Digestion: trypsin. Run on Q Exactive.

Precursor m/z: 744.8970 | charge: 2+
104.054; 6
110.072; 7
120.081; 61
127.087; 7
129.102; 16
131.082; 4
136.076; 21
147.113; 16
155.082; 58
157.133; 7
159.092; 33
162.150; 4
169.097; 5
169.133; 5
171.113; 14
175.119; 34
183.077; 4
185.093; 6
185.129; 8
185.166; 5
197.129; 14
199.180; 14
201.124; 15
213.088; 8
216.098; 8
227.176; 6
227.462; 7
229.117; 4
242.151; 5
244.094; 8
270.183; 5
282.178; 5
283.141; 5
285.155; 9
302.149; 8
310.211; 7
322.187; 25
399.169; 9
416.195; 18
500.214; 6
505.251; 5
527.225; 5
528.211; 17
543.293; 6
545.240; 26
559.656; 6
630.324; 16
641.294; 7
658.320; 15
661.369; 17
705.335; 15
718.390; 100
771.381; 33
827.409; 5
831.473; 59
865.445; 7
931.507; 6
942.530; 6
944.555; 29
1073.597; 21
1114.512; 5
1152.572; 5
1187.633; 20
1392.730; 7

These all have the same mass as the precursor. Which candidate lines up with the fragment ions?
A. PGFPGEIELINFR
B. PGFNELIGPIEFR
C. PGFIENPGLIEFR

Answer: B

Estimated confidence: almost certain
Fragment ions:
718.390 → y6
120.081 → imm(F)
831.473 → y7
155.082 → b2
175.119 → y1
944.555 → y8
545.240 → b5
322.187 → y2
1073.597 → y9
1187.633 → y10
416.195 → b4
661.369 → y5
528.211 → b5-NH3
630.324 → a6
658.320 → b6
199.180 → int(LI-CO)
171.113 → int(IG)
399.169 → b4-NH3
302.149 → b3
216.098 → int(NE-CO)
244.094 → int(NE)
641.294 → b6-NH3
127.087 → a2
227.176 → int(LI)
527.225 → b5-H2O